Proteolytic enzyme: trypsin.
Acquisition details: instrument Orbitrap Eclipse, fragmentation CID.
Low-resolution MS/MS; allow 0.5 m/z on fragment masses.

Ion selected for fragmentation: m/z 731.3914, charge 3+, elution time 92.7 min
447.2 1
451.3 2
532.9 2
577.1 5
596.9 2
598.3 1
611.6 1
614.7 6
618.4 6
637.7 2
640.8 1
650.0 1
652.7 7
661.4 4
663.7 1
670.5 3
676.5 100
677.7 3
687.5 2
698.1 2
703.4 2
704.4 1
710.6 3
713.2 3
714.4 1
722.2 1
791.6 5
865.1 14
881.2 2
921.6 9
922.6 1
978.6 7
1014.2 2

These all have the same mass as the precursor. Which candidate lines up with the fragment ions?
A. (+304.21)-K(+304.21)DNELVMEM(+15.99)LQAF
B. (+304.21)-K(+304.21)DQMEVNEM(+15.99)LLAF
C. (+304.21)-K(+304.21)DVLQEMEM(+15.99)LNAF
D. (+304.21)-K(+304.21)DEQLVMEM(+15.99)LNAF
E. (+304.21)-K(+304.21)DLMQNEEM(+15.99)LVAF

Answer C: (+304.21)-K(+304.21)DVLQEMEM(+15.99)LNAF. Matched ions (b and y): 2 for A, 6 for B, 9 for C, 7 for D and 2 for E.

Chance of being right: 90%
Other candidates: (+304.21)-K(+304.21)DVLQEM(+15.99)EMLNAF - 10%
Labelled peaks for the leading candidate:
- b5^2, 596.9
- b6^2, 661.4
- b12^3, 676.5
- b8^2, 791.6
- b9^2, 865.1
- b10^2, 921.6
- b11^2, 978.6
- b12^2, 1014.2